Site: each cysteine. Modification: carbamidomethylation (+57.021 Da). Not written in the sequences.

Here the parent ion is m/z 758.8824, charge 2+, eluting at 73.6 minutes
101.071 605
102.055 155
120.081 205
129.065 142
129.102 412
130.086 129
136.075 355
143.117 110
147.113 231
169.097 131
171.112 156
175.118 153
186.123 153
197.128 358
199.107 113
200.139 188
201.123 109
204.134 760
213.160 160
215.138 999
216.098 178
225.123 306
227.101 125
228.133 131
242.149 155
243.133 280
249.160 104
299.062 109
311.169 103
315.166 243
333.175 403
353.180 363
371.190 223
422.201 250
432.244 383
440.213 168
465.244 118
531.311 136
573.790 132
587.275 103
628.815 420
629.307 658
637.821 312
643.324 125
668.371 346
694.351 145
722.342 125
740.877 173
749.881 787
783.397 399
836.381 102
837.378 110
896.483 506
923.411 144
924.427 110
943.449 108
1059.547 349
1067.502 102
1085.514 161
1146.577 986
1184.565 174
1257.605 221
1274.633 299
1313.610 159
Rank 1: EIQSYLDHVVEGK
Match probability: 99%
Molecular formula: C67H105N17O23
Precursor mass error: -4.4 ppm
Explained intensity: 75%
Bond coverage: 11 of 12
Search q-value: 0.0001
Source protein: MPN domain-containing protein (AXG93_2930s1010, A0A176VQB3)
Protein positions: 215-227
Taxon: Marchantia polymorpha
Precursor neutral mass: 1515.750 Da
Order not fixed by the main ion series: E1-I2
Fragment ions:
- Imm-Q, 101.071
- a1, 102.055
- y1-18, 129.102
- y1-17, 130.086
- Imm-Y, 136.075
- y1, 147.113
- y2-18, 186.123
- y2, 204.134
- a2, 215.138
- int QS, 216.098
- b2-18, 225.123
- int IQ, 242.149
- b2, 243.133
- y3-18, 315.166
- y3, 333.175
- b3-18, 353.180
- b3, 371.190
- y4, 432.244
- b4-18, 440.213
- int LDHV, 465.244
- y5, 531.311
- y10^2+, 573.790
- y11-18^2+, 628.815
- y11-17^2+, 629.307
- y11^2+, 637.821
- y6, 668.371
- precursor-18^2+, 749.881
- y7, 783.397
- y8, 896.483
- y9, 1059.547
- b9-18, 1067.502
- b9, 1085.514
- y10, 1146.577
- y11-17, 1257.605
- y11, 1274.633

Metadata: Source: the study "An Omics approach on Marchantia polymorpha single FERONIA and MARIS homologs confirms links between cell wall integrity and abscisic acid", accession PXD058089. The origin of the sample is Marchantia polymorpha. Sample conditions: run type: fraction series; material: thallus with rhizoids; pooled conditions: Tak-1, Tak-2, Mpfer-1, Mpmri-1; extract: strong cation exchange fractionation; fraction: SCX fraction 7. The proteins were cleaved with trypsin. Fragment spectra were generated by HCD and measured on Q Exactive Plus.